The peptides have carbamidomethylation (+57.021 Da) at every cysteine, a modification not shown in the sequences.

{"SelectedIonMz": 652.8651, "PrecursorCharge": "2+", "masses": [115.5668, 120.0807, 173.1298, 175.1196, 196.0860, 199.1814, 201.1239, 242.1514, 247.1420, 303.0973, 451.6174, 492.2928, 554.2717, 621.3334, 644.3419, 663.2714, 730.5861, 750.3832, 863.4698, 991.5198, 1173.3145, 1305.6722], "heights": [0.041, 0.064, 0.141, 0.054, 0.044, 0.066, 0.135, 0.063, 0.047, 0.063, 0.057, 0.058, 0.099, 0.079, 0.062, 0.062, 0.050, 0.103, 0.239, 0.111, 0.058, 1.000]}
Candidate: SLLQLEELGFR
ID confidence: confident, 99%
Elemental formula: C59H97N15O18 | Calculated monoisotopic mass: 1303.7136 Da | Precursor error: +1.6 ppm | Explained intensity: 39% | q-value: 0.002 | Neutral mass: 1303.716 Da | Termini: one end was not made by the enzyme | Residues the ladder does not order: S1-L2, L8-F10
Fragment ions: y7 at 863.4698 | a2 at 173.1298 | b2 at 201.1239 | y8 at 991.5198 | y6 at 750.3832 | y5 at 621.3334 | immonium F at 120.0807 | prec-NH3++ at 644.3419 | y4 at 492.2928 | y1 at 175.1196

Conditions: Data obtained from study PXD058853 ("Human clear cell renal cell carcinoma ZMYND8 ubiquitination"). Organism: Homo sapiens. Enzyme used for proteolysis: trypsin. The mass spectrometer used for acquisition was LTQ Orbitrap Elite. Processing: isotope clusters collapsed and converted to charge 1; other peaks left as measured.